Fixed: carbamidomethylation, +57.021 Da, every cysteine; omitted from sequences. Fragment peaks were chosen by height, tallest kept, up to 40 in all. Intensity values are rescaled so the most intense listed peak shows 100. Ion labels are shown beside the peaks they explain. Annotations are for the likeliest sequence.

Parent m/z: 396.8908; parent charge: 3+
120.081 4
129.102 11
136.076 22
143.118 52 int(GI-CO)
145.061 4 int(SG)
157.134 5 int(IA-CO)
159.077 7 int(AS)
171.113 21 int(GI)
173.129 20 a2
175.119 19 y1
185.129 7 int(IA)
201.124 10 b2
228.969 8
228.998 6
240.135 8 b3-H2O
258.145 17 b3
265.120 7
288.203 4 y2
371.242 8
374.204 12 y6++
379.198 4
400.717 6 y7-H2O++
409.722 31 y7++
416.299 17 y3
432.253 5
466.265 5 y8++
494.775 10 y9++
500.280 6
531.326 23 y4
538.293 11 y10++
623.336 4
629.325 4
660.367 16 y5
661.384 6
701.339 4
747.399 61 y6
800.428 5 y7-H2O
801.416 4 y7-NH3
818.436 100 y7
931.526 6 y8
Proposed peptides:
#1 LSGIASEDKIR (0.99)
Modified residues: none
Chemical formula: C50H89N15O18
Calculated monoisotopic mass: 1187.6510 Da
Precursor mass error: -0.4 ppm
Matched intensity: 83%
Backbone bonds with an ion: 10 of 10
Precursor neutral mass: 1187.651 Da
Order not fixed by the main ion series: none

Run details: The proteins were cleaved with trypsin. Recorded with HCD fragmentation (instrument: Orbitrap Exploris 480).